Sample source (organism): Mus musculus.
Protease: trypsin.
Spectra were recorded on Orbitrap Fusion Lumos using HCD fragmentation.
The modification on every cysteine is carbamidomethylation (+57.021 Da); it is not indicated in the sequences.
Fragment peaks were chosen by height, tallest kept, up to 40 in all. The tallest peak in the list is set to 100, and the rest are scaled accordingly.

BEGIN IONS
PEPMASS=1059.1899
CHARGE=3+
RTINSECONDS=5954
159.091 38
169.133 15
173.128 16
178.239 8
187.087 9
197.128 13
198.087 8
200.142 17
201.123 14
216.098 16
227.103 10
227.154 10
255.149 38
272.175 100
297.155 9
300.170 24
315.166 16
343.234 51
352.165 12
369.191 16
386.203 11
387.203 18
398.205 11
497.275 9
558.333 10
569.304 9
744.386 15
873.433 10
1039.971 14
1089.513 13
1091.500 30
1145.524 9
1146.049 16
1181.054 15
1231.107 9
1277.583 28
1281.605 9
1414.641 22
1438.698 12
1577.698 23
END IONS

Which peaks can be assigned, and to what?
343.234 -> y3 | 558.333 -> y5 | 744.386 -> y7 | 873.433 -> y8 | 1091.500 -> y10 | 1277.583 -> y11 | 1414.641 -> y12 | 1577.698 -> y13 | 1039.971 -> y18++ | 1089.513 -> y19++ | 1146.049 -> y20++ | 1231.107 -> y22++ | 1281.605 -> y23++ | 1438.698 -> y26++ | 300.170 -> b2 | 387.203 -> b3 | 369.191 -> b3-H2O | 272.175 -> a2 | 169.133 -> internal-PV-CO | 173.128 -> internal-IS-CO | 197.128 -> internal-PV | 198.087 -> internal-NT-H2O | 201.123 -> internal-IS | 216.098 -> internal-NT | 297.155 -> internal-SLN-H2O | 315.166 -> internal-SLN | 386.203 -> internal-NTVA | 159.091 -> W immonium

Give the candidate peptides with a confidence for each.
WISLNTVALVTDN[Deamidated]AVYHWSMEGESQPVK (high, 85%); alternatively anything else (very low, 15%)

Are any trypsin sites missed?
No, none.

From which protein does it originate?
Clathrin heavy chain 1 (Cltc, Q68FD5), residues 113 to 140; the same sequence is also encoded elsewhere (other genes: 1).

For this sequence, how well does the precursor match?
Taking 1059.1850 as the calculated m/z, the error equals +4.6 ppm.